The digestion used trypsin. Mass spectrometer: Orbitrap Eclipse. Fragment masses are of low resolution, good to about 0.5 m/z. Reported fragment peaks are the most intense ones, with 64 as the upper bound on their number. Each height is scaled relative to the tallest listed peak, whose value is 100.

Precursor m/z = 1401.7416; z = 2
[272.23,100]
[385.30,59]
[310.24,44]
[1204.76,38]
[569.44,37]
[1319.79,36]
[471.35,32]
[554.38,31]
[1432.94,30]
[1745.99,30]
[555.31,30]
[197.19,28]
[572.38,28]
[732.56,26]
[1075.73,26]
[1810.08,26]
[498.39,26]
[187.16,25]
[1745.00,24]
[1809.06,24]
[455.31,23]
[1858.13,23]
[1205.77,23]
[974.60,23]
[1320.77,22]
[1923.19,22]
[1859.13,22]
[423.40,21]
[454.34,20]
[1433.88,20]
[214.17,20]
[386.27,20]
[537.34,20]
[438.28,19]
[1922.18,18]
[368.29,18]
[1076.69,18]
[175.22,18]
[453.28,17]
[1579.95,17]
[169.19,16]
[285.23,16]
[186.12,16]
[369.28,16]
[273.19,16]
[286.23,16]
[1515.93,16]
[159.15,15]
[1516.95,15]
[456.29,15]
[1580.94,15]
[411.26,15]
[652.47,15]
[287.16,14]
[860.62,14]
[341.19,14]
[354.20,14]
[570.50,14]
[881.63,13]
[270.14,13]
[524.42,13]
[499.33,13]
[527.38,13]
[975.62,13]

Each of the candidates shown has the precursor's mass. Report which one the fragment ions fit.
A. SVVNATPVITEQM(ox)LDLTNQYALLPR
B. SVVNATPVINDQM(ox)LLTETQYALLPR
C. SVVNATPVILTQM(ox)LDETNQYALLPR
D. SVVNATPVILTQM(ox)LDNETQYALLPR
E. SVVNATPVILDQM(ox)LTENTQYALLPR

Answer: C (SVVNATPVILTQM(ox)LDETNQYALLPR). Matches (b and y ions) = 15 for A, 13 for B, 20 for C, 18 for D and 16 for E.

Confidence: 99%
Assigned peaks: a2 159.15; b2-H2O 169.19; y1 175.22; b2 187.16; y2 272.23; b3 286.23; y3-NH3 368.29; y3 385.30; y3 M+1 386.27; b5-H2O 453.28; b5-NH3 454.34; b5 471.35; y4 498.39; b6-H2O 554.38; y5 569.44; y5 M+1 570.50; b6 572.38; b7-NH3 652.47; y6 732.56; y7 860.62; b9 881.63; y8 974.60; y8 M+1 975.62; y9 1075.73; y9 M+1 1076.69; y10 1204.76; y11 1319.79; y11 M+1 1320.77; y12 1432.94; y12 M+1 1433.88; y13 1579.95; y15 1809.06; y15 M+1 1810.08; y16 1922.18; y16 M+1 1923.19